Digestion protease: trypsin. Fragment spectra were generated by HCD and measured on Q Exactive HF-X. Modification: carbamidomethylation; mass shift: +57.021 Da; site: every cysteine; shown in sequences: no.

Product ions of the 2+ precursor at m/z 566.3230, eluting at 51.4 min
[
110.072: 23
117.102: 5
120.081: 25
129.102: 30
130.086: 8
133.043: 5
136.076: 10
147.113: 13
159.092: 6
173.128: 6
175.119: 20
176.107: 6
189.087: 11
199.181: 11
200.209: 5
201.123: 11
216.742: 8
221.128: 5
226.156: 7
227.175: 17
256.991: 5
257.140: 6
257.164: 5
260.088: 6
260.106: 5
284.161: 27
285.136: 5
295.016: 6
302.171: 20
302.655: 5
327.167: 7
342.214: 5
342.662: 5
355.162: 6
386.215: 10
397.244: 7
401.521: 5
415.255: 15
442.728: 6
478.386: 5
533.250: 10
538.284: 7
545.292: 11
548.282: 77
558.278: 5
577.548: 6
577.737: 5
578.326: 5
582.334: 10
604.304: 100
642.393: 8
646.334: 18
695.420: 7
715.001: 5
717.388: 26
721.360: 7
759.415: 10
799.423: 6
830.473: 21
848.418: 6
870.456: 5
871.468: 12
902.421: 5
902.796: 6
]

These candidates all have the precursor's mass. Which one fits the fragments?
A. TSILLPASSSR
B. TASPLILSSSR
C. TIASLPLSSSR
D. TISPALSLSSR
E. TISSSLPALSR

Answer: A, TSILLPASSSR. How many b and y ions match? 8 for A, 1 for B, 1 for C, 3 for D and 3 for E.

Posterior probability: 98%
Peak assignments: y1 175.119 | b2 189.087 | b3-H2O 284.161 | b3 302.171 | y6^2 302.655 | b4-H2O 397.244 | b4 415.255 | y6 604.304 | y7 717.388 | y8 830.473